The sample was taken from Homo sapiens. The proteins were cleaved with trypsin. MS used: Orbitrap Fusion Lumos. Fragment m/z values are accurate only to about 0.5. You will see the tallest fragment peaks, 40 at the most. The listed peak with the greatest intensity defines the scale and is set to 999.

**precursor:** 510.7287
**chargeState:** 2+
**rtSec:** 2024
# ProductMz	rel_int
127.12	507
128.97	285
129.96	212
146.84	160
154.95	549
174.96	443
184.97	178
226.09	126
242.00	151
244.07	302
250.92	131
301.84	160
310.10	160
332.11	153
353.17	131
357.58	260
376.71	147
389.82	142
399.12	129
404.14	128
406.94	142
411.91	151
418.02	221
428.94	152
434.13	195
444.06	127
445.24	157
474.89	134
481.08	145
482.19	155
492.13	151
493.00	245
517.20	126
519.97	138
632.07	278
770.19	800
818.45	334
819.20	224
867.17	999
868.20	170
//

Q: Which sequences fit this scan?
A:
- DSGEDVSSPK [0.99]

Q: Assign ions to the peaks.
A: y(1)-H2O 128.97; y(1) 146.84; a(2) 174.96; b(2)-H2O 184.97; y(2)-H2O 226.09; b(3)-H2O 242.00; y(2) 244.07; y(4) 418.02; y(5) 517.20; y(6) 632.07; y(8) 818.45